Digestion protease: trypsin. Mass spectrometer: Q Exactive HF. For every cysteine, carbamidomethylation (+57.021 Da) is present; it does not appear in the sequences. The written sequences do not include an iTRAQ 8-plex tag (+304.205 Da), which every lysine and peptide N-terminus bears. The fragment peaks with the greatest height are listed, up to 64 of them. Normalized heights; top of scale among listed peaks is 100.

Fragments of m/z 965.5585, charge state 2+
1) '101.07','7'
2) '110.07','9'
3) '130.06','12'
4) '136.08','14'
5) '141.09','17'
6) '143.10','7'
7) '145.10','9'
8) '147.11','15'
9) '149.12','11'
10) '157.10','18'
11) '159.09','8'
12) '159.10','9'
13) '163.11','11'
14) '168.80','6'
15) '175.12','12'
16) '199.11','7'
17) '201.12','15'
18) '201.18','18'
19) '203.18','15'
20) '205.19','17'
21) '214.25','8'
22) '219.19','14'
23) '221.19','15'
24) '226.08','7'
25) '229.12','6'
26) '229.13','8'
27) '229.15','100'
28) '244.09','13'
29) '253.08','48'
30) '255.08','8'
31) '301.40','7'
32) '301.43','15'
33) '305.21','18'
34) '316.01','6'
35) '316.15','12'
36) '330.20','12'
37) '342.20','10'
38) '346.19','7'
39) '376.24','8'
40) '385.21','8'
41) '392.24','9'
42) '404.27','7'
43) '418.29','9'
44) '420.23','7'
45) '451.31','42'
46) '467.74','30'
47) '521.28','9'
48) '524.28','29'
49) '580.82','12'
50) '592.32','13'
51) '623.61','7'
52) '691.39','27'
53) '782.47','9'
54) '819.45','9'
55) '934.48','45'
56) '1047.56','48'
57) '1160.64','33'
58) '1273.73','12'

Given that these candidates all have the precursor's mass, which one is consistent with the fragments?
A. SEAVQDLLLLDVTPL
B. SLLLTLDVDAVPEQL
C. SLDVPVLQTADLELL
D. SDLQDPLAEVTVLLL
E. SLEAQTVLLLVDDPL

A - SEAVQDLLLLDVTPL. Count of matched b and y ions: 11 for A, 1 for B, 1 for C, 1 for D and 2 for E.

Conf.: very high
Marked peaks:
| m/z | ion |
|---|---|
| 101.07 | imm Q |
| 229.15 | y2 |
| 316.15 | int. DVT |
| 330.20 | y3 |
| 342.20 | int. DLL |
| 392.24 | b1 |
| 521.28 | b2 |
| 592.32 | b3 |
| 691.39 | b4 |
| 819.45 | b5 |
| 934.48 | b6 |
| 1047.56 | b7 |
| 1160.64 | b8 |
| 1273.73 | b9 |